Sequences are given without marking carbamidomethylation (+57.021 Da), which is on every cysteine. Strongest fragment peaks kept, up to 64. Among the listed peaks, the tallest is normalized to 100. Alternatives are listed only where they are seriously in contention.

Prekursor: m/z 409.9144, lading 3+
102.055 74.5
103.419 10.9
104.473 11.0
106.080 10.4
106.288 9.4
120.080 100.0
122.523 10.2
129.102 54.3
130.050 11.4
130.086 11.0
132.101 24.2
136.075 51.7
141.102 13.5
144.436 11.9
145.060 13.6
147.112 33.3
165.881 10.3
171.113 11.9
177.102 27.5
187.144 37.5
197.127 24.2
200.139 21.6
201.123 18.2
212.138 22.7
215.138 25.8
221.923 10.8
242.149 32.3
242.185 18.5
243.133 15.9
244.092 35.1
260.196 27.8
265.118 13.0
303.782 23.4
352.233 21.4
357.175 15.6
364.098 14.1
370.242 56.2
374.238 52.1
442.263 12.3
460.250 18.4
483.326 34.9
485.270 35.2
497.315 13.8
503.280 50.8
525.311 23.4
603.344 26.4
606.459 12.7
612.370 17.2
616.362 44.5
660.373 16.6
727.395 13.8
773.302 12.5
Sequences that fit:
1. KLQLEIENLK 0.99
Monoisotopic mass: 1226.7234 Da; Matched intensity: 43%; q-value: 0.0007; Neutral mass: 1226.721 Da; Order not shown by the fragments: K1-L2
Interpreted peaks:
102.055 → Imm-E
129.102 → y1-H2O
130.086 → y1-NH3
147.112 → y1
242.185 → b2
260.196 → y2
352.233 → b3-H2O
357.175 → internal-IEN
370.242 → b3
374.238 → y3
483.326 → b4
485.270 → y4-H2O
503.280 → y4
612.370 → b5
616.362 → y5
727.395 → y6-H2O

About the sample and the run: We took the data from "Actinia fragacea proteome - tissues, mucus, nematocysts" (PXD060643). Species of origin: Actinia fragacea. Sample details: extract: SDT buffer protein extract, trypsin digest. Protein digestion was performed with trypsin. Instrument: Q Exactive HF, HCD.